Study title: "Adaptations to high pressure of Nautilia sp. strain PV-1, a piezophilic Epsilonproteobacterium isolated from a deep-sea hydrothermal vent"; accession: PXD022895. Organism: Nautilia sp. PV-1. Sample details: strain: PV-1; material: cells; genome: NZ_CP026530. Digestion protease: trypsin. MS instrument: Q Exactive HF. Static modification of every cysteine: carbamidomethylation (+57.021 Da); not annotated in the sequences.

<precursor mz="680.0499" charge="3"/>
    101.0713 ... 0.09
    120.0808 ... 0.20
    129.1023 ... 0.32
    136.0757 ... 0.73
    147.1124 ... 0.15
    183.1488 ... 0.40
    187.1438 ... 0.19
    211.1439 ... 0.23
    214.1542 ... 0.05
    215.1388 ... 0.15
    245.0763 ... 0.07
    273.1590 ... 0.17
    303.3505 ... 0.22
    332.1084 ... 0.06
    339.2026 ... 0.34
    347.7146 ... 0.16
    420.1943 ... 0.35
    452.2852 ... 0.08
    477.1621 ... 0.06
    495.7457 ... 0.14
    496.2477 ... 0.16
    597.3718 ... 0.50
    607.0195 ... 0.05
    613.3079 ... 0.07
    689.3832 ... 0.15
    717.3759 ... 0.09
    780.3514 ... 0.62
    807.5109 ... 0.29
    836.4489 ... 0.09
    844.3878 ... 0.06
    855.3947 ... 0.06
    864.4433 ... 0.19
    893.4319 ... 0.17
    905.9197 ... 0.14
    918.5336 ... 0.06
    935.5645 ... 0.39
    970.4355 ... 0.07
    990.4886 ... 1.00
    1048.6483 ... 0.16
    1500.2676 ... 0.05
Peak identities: 101.0713 immonium Q, 120.0808 immonium F, 129.1023 y1-H2O, 147.1124 y1, 183.1488 internal PI-CO, 211.1439 internal PI, 245.0763 internal ED, 339.2026 b7-NH3++, 347.7146 b7++, 452.2852 internal PIQI, 495.7457 y9++, 496.2477 y9++ iso1, 597.3718 b6, 780.3514 y7, 807.5109 b8, 893.4319 y8, 918.5336 b9-NH3, 935.5645 b9, 990.4886 y9, 1048.6483 b10
Proposed peptide: LKANAVPIQIPIGAEDNFK (0.90)
Modifications: none | Formula: C93H152N24O27 | Calculated mass: 2037.1259 Da | Mass error: +1.0 ppm | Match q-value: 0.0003 | Protein match: Elongation factor G (fusA, B9L7K0) | Position in protein: 155-173 | Order not fixed by the main ion series: L1-V6, G13-F18